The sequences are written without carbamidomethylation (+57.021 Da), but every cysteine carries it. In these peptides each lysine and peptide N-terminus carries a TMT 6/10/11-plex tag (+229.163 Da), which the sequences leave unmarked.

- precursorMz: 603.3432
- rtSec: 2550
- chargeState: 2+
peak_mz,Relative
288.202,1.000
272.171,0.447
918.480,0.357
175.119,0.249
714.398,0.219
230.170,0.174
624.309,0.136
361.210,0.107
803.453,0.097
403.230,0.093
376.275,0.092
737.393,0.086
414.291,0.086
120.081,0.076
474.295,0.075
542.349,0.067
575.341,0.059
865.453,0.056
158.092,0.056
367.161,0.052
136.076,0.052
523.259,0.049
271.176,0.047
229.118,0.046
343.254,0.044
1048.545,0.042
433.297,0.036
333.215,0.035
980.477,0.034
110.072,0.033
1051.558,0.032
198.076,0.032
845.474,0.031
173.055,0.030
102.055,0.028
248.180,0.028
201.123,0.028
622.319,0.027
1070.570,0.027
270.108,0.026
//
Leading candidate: MITLDDLR (almost certain)
Molecular formula: C49[13C]4H93N12[15N]O16S
Cleavages seen: 6 of 7
Order taken from the database: L4-D5
Fragment assignments:
158.09 → y1-NH3
175.12 → y1
201.12 → int LD-CO
229.12 → int LD
230.17 → intact tag
271.18 → y2-NH3
288.20 → y2
333.22 → a1
361.21 → b1
403.23 → y3
474.30 → b2
575.34 → b3
803.45 → b5
845.47 → y7
918.48 → b6
Further peaks fit a co-eluting peptide: LAQGDLDGALTNFSR/3 at m/z 602.99, with b2 414.29, y4 523.26, b3 542.35, y5 624.31, b5 714.40, y6 737.39, y8 865.45, y9 980.48, b9 1070.57

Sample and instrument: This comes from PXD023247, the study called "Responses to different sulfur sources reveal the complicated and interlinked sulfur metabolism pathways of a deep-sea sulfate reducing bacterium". This sample is of Oceanidesulfovibrio marinus origin. Proteolysis: trypsin. Spectra were recorded on Q Exactive Plus using HCD fragmentation.